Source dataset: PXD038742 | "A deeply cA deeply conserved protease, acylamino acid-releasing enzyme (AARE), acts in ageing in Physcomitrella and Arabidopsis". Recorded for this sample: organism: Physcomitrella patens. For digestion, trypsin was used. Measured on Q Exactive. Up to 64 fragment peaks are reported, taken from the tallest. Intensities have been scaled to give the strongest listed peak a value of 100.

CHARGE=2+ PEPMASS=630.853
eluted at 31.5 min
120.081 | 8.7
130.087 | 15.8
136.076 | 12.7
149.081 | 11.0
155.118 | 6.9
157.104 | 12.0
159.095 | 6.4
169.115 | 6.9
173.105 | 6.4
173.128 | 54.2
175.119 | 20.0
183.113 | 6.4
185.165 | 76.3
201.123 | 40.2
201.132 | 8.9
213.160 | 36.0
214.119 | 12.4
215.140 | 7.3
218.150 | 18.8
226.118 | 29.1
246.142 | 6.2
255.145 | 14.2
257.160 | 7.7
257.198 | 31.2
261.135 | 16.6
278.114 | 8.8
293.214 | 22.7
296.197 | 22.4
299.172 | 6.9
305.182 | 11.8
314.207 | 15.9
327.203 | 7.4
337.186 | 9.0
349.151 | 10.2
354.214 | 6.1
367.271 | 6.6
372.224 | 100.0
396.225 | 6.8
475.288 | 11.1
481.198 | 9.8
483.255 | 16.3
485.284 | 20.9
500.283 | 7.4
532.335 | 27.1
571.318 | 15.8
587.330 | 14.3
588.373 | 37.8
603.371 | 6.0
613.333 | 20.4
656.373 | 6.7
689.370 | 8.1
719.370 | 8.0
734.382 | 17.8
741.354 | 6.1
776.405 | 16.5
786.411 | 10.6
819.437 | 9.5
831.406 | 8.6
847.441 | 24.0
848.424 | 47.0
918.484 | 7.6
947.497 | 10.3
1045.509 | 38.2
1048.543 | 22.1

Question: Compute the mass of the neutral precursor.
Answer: The calculation (m/z − 1.00728) × 2 returns 1259.691 Da.

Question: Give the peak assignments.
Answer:
y3: 372.224
y4: 500.283
y5: 571.318
y6: 734.382
y7: 848.424
y8: 947.497
y9: 1048.543
b2: 213.160
b3: 314.207
y1-NH3: 130.087
y2-H2O: 257.160
y3-H2O: 354.214
y4-NH3: 483.255
y7-NH3: 831.406
b3-H2O: 296.197
a2: 185.165
int(NYA): 349.151
imm. Y: 136.076

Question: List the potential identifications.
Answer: VLTVNYAQPQK
Confidence: very strong, 99%